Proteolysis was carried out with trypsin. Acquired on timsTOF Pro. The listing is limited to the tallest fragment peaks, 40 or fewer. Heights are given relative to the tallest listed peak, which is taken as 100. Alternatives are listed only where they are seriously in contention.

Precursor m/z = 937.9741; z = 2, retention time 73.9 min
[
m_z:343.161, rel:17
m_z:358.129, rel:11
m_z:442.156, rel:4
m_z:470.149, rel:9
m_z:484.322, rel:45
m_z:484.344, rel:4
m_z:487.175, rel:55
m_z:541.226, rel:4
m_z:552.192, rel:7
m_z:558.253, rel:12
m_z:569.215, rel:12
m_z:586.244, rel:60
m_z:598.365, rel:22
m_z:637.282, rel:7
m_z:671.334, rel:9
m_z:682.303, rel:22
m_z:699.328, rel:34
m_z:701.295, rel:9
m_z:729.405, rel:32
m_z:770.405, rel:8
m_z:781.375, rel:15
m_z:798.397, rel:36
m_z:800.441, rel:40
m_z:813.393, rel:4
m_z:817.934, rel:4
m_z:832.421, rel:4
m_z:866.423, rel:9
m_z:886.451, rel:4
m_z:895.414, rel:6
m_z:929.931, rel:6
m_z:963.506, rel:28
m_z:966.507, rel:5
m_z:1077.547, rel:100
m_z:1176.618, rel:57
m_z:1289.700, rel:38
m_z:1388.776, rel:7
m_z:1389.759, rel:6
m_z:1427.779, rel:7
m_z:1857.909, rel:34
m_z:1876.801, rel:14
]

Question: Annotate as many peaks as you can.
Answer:
- NEV internal, 343.161
- b4-NH3, 470.149
- y4, 484.322
- b4, 487.175
- a5, 558.253
- b5-NH3, 569.215
- b5, 586.244
- y5, 598.365
- a6, 671.334
- b6-NH3, 682.303
- b6, 699.328
- y6, 729.405
- a7, 770.405
- b7-NH3, 781.375
- b7, 798.397
- y7, 800.441
- b8-NH3, 895.414
- y8, 963.506
- y9, 1077.547
- y10, 1176.618
- y11, 1289.700
- y12, 1388.776

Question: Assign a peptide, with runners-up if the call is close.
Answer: NENEVLVNYAMNPIVR [high]